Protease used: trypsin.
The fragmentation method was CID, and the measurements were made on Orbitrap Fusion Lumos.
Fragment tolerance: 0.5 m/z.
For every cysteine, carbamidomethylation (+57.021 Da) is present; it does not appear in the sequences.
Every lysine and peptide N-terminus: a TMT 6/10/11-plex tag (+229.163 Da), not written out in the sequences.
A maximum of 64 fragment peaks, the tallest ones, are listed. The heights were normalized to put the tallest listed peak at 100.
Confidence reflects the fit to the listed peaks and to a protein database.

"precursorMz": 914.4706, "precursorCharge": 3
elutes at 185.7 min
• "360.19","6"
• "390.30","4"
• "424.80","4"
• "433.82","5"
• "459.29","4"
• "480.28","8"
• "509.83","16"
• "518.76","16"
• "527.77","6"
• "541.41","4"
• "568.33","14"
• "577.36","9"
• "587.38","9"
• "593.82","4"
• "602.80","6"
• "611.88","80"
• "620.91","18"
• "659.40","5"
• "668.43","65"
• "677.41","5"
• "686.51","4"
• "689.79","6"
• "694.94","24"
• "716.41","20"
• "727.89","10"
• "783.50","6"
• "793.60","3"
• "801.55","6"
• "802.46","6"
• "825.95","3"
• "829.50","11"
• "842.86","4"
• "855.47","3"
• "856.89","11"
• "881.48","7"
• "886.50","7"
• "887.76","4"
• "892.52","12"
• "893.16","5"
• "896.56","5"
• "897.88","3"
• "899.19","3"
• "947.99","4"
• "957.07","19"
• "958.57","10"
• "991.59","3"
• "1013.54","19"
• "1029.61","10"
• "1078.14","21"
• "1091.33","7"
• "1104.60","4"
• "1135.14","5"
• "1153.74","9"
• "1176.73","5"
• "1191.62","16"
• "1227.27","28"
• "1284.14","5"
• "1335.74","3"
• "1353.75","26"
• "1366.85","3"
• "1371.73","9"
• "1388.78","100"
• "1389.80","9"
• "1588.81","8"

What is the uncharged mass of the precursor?
2740.390 Da. Working: subtract the proton mass 1.00728 from the m/z, then multiply by 3.

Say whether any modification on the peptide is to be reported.
None.

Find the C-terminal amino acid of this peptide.
R, that is, arginine.

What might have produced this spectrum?
HLPSDSSTVSLPDFAEIENLANR, probability 99%

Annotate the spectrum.
y3 360.19, b5^2 390.30, b6^2 433.82, b2 480.28, b8^2 527.77, b9-H2O^2 568.33, b3 or b9^2 577.36, y5 587.38, b10-H2O^2 611.88, b10^2 620.91, b11-H2O^2 668.43, b11^2 677.41, y12^2 694.94, y6 716.41, b13^2 783.50, y7 829.50, b14^2 856.89, b15^2 892.52, b16-H2O^2 947.99, b16^2 957.07, y8 958.57, b17^2 1013.54, y9 1029.61, b18^2 1078.14, b19^2 1135.14, b9 1153.74, y10 1176.73, b20^2 1191.62, b21^2 1227.27, b22^2 1284.14, b11-H2O 1335.74, b11 1353.75, y12-NH3 1371.73, y12 1388.78, y12 13C 1389.80, y14 1588.81

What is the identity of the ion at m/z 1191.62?
It is b20^2 at m/z 1191.62: the first 20 residues (HLPSDSSTVSLPDFAEIENL), charge 2+.